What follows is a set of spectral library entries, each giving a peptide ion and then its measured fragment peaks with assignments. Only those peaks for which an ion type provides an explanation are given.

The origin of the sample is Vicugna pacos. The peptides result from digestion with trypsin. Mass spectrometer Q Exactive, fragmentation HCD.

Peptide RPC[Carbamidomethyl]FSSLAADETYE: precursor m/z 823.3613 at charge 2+
<pre>
1317.586; 107 b12-H2O
1234.554; 112 b11
1105.507; 398 b10
1088.486; 67 b10-NH3
990.480; 176 b9
962.485; 169 a9
919.444; 226 b8
891.447; 155 a8
848.407; 220 b7
820.411; 113 a7
735.321; 142 b6
717.306; 68 b6-H2O
460.225; 78 b8++
415.701; 50 b7-H2O++
346.123; 53 internal DET
328.113; 145 internal DET-H2O
311.123; 256 y2
265.118; 112 internal TY
245.076; 122 internal DE
237.122; 303 internal TY-CO
217.081; 51 internal DE-CO
187.071; 113 internal AD
159.076; 51 internal AD-CO
148.060; 90 y1
136.075; 1000 imm. Y
120.081; 87 imm. F
</pre>
Probability correct: 99%

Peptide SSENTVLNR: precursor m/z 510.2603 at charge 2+
<pre>
716.405; 162 y6
602.362; 170 y5
501.314; 223 y4
402.247; 305 y3
289.162; 244 y2
272.136; 219 y2-NH3
175.119; 721 y1
175.072; 154 b2
158.093; 188 y1-NH3
157.061; 220 b2-H2O
147.076; 397 a2
112.087; 128 imm. R-NH3
102.055; 913 imm. E
86.097; 927 imm. L/I
84.045; 582 imm. E-H2O
74.061; 220 imm. T
72.081; 1000 imm. V
</pre>
Probability correct: 99%

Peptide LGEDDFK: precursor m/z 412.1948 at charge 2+
<pre>
710.295; 19 y6
524.234; 14 y4
417.124; 26 internal GEDD
409.207; 18 y3
302.097; 25 internal GED
294.180; 132 y2
276.170; 14 y2-H2O
231.060; 13 internal DD
187.071; 71 internal GE
171.112; 40 b2
159.076; 35 internal GE-CO
147.112; 104 y1
143.117; 41 a2
130.086; 55 y1-NH3
129.102; 117 y1-H2O
120.081; 112 imm. F
102.055; 38 imm. E
101.107; 11 imm. K
88.039; 13 imm. D
86.097; 1000 imm. L/I
84.081; 96 imm. K-NH3
84.045; 28 imm. E-H2O
</pre>
Probability correct: 99%

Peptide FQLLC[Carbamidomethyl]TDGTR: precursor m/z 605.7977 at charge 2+
<pre>
935.460; 92 y8
822.375; 79 y7
709.291; 86 y6
333.187; 228 y3
276.133; 225 b2
259.107; 80 b2-NH3
175.118; 338 y1
158.092; 102 y1-NH3
133.043; 66 imm. C(cam)
120.081; 1000 imm. F
112.087; 57 imm. R-NH3
101.071; 70 imm. Q
88.040; 38 imm. D
86.097; 741 imm. L/I
84.045; 169 imm. Q-NH3
</pre>
Probability correct: 99%